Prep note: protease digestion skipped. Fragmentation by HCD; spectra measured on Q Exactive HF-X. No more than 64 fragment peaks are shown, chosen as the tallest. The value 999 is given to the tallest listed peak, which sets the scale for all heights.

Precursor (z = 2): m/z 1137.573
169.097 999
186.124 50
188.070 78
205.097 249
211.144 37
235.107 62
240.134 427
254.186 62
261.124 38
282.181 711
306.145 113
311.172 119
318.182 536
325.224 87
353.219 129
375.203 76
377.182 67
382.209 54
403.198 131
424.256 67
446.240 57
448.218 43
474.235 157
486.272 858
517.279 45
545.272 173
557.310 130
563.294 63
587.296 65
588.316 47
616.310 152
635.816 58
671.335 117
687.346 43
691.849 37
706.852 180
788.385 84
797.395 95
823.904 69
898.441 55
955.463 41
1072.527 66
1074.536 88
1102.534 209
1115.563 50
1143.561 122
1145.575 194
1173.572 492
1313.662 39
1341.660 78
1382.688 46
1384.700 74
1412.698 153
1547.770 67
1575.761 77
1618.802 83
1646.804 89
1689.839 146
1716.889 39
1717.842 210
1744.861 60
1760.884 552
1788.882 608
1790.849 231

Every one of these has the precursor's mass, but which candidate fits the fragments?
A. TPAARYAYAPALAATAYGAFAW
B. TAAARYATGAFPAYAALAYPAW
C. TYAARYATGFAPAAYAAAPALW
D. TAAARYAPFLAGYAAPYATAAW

C, peptide TYAARYATGFAPAAYAAAPALW. Ion types: b and y; matched: 1 for A, 3 for B, 21 for C and 2 for D.

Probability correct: 99%
Peaks accounted for:
169.097: internal AP
205.097: y1
235.107: internal YA
240.134: internal APA
282.181: internal PAL
306.145: internal YAA
311.172: internal APAA
318.182: y2
353.219: internal APAL
377.182: internal ATGF
403.198: internal PAAY
474.235: internal PAAYA
486.272: y4
545.272: internal PAAYAA
557.310: y5
563.294: b5
635.816: b12++
671.335: b13++
706.852: b14++
788.385: b15++
797.395: b7
823.904: b16++
898.441: b8
955.463: b9
1074.536: a10
1102.534: b10
1145.575: a11
1173.572: b11
1313.662: a13
1341.660: b13
1384.700: a14
1412.698: b14
1547.770: a15
1575.761: b15
1618.802: a16
1646.804: b16
1689.839: a17
1717.842: b17
1760.884: a18
1788.882: b18